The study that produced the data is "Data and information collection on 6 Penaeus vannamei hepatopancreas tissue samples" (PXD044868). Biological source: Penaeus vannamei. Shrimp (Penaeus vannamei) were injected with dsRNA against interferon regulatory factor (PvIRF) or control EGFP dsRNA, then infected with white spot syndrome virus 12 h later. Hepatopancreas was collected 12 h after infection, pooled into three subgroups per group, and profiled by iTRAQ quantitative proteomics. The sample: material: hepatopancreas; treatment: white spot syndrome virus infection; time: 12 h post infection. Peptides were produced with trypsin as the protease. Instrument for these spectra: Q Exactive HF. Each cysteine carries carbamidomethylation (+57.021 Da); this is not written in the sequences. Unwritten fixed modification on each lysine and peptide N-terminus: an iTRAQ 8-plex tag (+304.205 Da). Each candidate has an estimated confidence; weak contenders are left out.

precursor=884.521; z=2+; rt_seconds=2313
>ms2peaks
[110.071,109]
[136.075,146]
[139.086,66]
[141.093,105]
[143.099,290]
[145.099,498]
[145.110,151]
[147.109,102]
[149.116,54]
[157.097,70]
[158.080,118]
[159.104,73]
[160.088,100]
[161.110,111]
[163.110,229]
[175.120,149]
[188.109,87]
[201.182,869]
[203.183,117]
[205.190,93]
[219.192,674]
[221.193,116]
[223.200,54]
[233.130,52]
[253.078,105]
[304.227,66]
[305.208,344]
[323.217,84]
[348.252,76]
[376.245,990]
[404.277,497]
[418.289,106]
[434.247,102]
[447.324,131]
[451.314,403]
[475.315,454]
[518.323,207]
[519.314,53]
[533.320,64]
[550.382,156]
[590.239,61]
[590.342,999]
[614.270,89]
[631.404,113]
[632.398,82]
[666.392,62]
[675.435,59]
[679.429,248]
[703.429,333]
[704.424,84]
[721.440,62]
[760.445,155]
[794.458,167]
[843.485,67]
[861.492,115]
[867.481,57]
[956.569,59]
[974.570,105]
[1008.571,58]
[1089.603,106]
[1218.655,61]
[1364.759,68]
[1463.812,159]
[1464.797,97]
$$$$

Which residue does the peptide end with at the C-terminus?
K, lysine.

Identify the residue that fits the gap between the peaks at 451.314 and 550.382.
The gap equals 99.068 and corresponds to valine (V), which has a residue mass of 99.068.

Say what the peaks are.
451.314 y1 +K, 550.382 y2 +V, 679.429 y3 +E, 794.458 y4 +N[Deamidated], 1008.571 y6 +TL, 1364.759 y9 +NLE, 404.277 b1 +V, 518.323 b2 +N, 631.404 b3 +L, 760.445 b4 +E, 861.492 b5 +T, 974.570 b6 +L, 1089.603 b7 +N[Deamidated], 1218.655 b8 +E, 843.485 b5-18, 956.569 b6-18, 305.208 intact tag

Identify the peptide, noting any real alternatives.
1. VNLETLN[Deamidated]EVK, probability 99%

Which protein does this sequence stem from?
Putative spectrin beta chain, non-erythrocytic 2 isoform X1 (C7M84_022168, A0A423U7J3), residues 2494 to 2503; the same sequence is also encoded elsewhere (other genes: 1).

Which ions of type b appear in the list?
b1, b2, b3, b4, b5, b6, b7 and b8.

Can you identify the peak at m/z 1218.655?
Peak at m/z 1218.655, assigned b8: the first 8 residues (VNLETLNE), charge 1+.